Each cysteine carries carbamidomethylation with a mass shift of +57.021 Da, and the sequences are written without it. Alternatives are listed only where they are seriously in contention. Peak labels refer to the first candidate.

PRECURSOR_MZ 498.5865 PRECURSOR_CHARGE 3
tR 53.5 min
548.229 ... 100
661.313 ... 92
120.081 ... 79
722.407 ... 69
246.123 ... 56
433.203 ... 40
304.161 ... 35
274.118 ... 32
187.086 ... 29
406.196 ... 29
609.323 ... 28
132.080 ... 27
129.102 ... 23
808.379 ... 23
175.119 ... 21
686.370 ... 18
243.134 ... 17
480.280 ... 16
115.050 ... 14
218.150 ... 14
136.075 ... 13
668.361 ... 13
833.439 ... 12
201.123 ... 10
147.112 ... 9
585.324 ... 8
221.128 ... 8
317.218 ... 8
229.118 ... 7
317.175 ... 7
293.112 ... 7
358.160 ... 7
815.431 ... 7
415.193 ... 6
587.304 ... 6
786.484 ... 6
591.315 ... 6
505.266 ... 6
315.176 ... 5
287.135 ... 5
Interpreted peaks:
y1+ 175.119
y2+ 304.161
y3+ 433.203
y4+ 548.229
y5+ 661.313
y6+ 808.379
b5+ 585.324
b6+ 686.370
b7+ 833.439
y2-NH3+ 287.135
y3-H2O+ 415.193
b6-H2O+ 668.361
b7-H2O+ 815.431
internal-DL-CO 201.123
internal-DL 229.118
internal-LE 243.134
internal-DLE 358.160
imm F 120.081
Match: VKDLETFLDEER
How sure: high
Other contenders: none
Modifications: none; Elemental formula: C65H104N16O24; Calculated mass: 1492.7409 Da; Precursor error: -2.2 ppm; Bonds covered: 7 of 11; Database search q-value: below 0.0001; Precursor neutral mass: 1492.738 Da; Order not fixed by the main ion series: V1-E5
Likely co-fragmented peptide: SWIEYVAK/2 at m/z 498.26, with y1+ 147.112, y2+ 218.150, b2+ 274.118, y3+ 317.218, y4+ 480.280, y5+ 609.323, y6+ 722.407

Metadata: The sample under study is from Schistosoma mansoni. Conditions of this sample: material: esophageal fragment of adult worm; time: adult, 45 days after mouse infection. The peptides come from proteins digested with trypsin. Instrument: Q Exactive HF.